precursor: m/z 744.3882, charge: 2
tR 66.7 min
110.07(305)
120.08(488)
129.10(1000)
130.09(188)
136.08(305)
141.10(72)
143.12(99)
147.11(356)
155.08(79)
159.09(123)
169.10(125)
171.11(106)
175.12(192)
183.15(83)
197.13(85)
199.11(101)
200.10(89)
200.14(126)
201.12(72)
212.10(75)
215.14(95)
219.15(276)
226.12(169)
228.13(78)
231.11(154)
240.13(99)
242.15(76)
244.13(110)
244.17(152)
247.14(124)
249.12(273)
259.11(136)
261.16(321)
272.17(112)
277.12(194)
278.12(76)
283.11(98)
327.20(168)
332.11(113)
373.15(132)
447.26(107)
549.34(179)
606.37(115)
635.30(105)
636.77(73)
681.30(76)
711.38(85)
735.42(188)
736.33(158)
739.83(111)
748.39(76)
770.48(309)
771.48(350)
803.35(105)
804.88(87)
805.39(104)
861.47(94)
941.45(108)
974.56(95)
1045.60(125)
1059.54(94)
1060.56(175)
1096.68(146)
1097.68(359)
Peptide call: KEMFSYLSNQIK
Probability: 60%
Neutral mass: 1486.762 Da
Annotation: y1 at 147.11 | y1-H2O at 129.10 | y1-NH3 at 130.09 | b2-H2O at 240.13 | immonium F at 120.08 | immonium Y at 136.08

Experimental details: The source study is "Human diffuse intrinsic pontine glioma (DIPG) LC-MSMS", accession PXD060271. Source organism: Homo sapiens. Experimental condition: material: cells; extract: anti-Flag immunoprecipitation. Peptides were produced with trypsin as the protease. Fragment spectra were generated by HCD and measured on Q Exactive HF.